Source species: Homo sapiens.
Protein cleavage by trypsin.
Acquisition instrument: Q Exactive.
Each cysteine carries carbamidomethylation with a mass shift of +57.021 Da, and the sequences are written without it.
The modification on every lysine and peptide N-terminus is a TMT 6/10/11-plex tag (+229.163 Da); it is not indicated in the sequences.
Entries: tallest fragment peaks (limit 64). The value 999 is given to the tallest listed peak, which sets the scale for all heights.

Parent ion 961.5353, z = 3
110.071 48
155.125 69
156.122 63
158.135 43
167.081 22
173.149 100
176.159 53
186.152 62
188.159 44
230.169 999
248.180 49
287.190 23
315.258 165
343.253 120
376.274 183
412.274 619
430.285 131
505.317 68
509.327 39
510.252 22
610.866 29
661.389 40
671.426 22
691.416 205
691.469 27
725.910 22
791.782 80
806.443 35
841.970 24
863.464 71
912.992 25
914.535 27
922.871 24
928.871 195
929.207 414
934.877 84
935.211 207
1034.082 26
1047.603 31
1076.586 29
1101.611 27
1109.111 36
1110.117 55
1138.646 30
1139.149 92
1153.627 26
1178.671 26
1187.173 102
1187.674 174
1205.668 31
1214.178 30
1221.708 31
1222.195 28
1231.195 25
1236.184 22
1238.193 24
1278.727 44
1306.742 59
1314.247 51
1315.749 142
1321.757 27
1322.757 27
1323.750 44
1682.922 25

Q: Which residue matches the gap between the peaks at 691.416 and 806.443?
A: The separation is 115.027, consistent with aspartate (D) at residue mass 115.027.

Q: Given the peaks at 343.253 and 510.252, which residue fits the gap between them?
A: The difference is 166.999, which corresponds to serine (S) with phosphorylation, residue mass 166.998.

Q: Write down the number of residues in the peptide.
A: 17 residues in total.

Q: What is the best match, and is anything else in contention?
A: IS[Phospho]PPIKEEETKGDSVEK (prob. 99%)

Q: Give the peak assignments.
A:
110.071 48 ?
155.125 69 ?
156.122 63 ?
158.135 43 ?
167.081 22 ?
173.149 100 ?
176.159 53 ?
186.152 62 ?
188.159 44 ?
230.169 999 intact tag
248.180 49 ?
287.190 23 ?
315.258 165 a(1)
343.253 120 b(1)
376.274 183 y(1)
412.274 619 b(2)-H3PO4
430.285 131 ?
505.317 68 y(2)
509.327 39 b(3)-H3PO4
510.252 22 b(2)
610.866 29 y(7) 2+
661.389 40 y(8) 2+
671.426 22 ?
691.416 205 y(4)
691.469 27 ?
725.910 22 y(9) 2+
791.782 80 y(15) 3+
806.443 35 y(5)
841.970 24 ?
863.464 71 y(6)
912.992 25 ?
914.535 27 ?
922.871 24 ?
928.871 195 parent-H3PO4 3+
929.207 414 parent-H3PO4 3+ iso1
934.877 84 ?
935.211 207 ?
1034.082 26 ?
1047.603 31 b(13)-H3PO4 2+
1076.586 29 ?
1101.611 27 ?
1109.111 36 ?
1110.117 55 ?
1138.646 30 y(14) 2+
1139.149 92 ?
1153.627 26 ?
1178.671 26 y(15)-NH3 2+
1187.173 102 y(15) 2+
1187.674 174 y(15) 2+ iso1
1205.668 31 ?
1214.178 30 ?
1221.708 31 ?
1222.195 28 ?
1231.195 25 ?
1236.184 22 ?
1238.193 24 ?
1278.727 44 ?
1306.742 59 ?
1314.247 51 ?
1315.749 142 ?
1321.757 27 y(8)
1322.757 27 y(8) iso1
1323.750 44 ?
1682.922 25 ?